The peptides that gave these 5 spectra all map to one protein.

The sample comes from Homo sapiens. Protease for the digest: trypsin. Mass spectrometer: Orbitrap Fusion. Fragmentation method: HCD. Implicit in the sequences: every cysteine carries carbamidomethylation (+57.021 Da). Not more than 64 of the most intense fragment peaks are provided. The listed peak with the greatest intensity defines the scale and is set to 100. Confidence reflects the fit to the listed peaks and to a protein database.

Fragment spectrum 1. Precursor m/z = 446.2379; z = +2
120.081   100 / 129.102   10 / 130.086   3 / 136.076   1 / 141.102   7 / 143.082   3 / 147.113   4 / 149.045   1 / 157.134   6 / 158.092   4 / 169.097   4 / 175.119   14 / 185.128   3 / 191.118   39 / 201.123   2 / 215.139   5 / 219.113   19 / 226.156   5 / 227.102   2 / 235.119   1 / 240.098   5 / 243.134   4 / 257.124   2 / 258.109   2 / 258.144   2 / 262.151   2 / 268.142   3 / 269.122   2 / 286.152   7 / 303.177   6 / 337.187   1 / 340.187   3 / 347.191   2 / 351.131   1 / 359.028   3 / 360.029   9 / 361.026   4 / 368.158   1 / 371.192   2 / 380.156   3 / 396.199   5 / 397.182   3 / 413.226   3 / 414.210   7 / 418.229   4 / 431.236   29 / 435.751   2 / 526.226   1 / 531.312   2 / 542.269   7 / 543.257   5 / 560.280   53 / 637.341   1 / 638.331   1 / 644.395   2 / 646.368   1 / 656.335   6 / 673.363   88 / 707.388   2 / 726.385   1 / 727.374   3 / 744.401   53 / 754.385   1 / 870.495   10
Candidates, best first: {"FALEQQR": "confident"}
Explained peaks:
- imm. F, 120.081
- int(AL-28), 157.134
- y1-17, 158.092
- y1, 175.119
- int(AL), 185.128
- a2, 191.118
- int(LE-28), 215.139
- b2, 219.113
- int(EQ-18), 240.098
- int(LE), 243.134
- int(QQ), 257.124
- int(EQ), 258.109
- y2-17, 286.152
- y2, 303.177
- y5^2+, 337.187
- int(LEQ), 371.192
- y3-18, 413.226
- y3-17, 414.210
- y3, 431.236
- y4-18, 542.269
- y4-17, 543.257
- y4, 560.280
- y5-17, 656.335
- y5, 673.363
- y6-18, 726.385
- y6-17, 727.374
- y6, 744.401

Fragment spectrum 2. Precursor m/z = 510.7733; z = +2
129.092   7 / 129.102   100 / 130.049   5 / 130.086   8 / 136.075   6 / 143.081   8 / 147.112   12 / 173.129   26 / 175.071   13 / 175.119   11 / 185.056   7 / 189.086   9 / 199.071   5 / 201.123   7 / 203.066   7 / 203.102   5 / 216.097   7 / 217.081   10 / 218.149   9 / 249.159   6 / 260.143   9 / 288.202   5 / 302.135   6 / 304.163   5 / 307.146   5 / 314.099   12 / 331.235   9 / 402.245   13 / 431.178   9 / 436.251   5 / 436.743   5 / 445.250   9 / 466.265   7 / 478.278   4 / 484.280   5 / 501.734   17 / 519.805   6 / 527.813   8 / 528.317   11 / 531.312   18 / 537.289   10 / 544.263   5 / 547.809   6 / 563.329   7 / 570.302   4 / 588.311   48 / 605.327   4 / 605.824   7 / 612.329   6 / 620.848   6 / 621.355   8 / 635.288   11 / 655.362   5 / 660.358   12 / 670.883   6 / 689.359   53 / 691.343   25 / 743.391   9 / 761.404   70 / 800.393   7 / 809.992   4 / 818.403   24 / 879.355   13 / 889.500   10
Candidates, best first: {"MKTEAELAK": "confident"}
Explained peaks:
- y1-18, 129.102
- y1-17, 130.086
- y1, 147.112
- y2-17, 201.123
- y2, 218.149
- b2, 260.143
- int(TEA), 302.135
- y3, 331.235
- int(TEAE), 431.178
- y8-18^2+, 436.251
- y8-17^2+, 436.743
- y8^2+, 445.250
- y5, 531.312
- y6, 660.358
- y7-18, 743.391
- y7, 761.404
- y8, 889.500
Further peaks fit a co-eluting peptide: DSETGENIR/2 at m/z 510.73, with y1 175.119, b2 203.066, y2 288.202, y3 402.245, y5 588.311, y6 689.359, y7 818.403

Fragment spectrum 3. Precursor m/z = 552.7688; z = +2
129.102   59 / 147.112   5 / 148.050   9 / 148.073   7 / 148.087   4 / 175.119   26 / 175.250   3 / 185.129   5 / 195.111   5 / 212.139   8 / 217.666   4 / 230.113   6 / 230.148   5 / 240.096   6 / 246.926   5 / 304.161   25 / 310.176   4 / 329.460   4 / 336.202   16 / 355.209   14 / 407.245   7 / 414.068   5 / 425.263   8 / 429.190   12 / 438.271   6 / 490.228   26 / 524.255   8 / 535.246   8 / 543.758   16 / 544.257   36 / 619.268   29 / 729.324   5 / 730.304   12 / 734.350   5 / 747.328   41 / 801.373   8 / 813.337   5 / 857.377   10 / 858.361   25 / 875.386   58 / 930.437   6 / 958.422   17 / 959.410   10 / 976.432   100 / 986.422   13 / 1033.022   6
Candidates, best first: {"KTQQEGEER": "confident"}
Explained peaks:
- y1, 175.119
- b2-18, 212.139
- int(TQ), 230.113
- b2, 230.148
- y2, 304.161
- y7-18^2+, 429.190
- y4, 490.228
- parent-18^2+, 543.758
- parent-17^2+, 544.257
- y5, 619.268
- y6-17, 730.304
- y6, 747.328
- b7, 801.373
- y7-18, 857.377
- y7-17, 858.361
- y7, 875.386
- y8-18, 958.422
- y8-17, 959.410
- y8, 976.432

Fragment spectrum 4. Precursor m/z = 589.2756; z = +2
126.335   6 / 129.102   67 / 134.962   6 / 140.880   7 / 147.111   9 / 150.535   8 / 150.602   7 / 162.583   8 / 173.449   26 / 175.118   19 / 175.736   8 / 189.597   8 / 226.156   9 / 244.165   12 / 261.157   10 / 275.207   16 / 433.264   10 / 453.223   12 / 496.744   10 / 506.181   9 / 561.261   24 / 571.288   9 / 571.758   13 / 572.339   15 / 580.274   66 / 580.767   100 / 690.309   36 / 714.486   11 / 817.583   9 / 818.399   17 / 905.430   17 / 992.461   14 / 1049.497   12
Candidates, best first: {"QGSSKEEQER": "confident"}
Explained peaks:
- y1, 175.118
- y7^2+, 453.223
- y4, 561.261
- parent-18^2+, 580.274
- parent-17^2+, 580.767
- y5, 690.309
- y6, 818.399
- y7, 905.430
- y8, 992.461
- y9, 1049.497

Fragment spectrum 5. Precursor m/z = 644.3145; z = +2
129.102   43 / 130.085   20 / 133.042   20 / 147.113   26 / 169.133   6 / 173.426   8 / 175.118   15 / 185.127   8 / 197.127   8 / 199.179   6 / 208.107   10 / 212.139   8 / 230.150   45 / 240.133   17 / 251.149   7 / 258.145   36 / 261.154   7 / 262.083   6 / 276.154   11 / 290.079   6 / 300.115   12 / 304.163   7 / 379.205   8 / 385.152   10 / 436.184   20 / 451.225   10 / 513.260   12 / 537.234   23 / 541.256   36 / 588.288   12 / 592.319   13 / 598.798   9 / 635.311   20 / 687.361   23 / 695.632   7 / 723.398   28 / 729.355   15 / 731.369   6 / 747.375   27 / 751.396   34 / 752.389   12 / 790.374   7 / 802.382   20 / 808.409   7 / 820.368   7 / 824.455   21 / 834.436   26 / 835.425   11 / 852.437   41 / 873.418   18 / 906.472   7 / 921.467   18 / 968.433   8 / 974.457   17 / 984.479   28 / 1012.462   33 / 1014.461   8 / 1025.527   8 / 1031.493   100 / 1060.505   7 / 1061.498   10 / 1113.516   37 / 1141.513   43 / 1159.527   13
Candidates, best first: {"[-17.0265]-QLCRPLTCEK": "confident"}
Explained peaks:
- y1-18, 129.102
- y1-17, 130.085
- imm. C(cam), 133.042
- y1, 147.113
- a2, 197.127
- y2-18, 258.145
- y2, 276.154
- b3, 385.152
- y3, 436.184
- a4, 513.260
- y4, 537.234
- b4, 541.256
- parent-18^2+, 635.311
- a6, 723.398
- y6-18, 729.355
- y6, 747.375
- b6, 751.396
- b7-18, 834.436
- b7-17, 835.425
- b7, 852.437
- a8, 984.479
- b8, 1012.462
- a9, 1113.516
- b9, 1141.513

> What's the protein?
Nucleolar protein 14 (NOP14, P78316).

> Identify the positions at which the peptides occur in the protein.
FALEQQR (105-111), KTQQEGEER (175-183), MKTEAELAK (272-280), QLCRPLTCEK (748-757), QGSSKEEQER (780-789).

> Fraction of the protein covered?
They cover 5% of the protein, 45 of its 857 residues.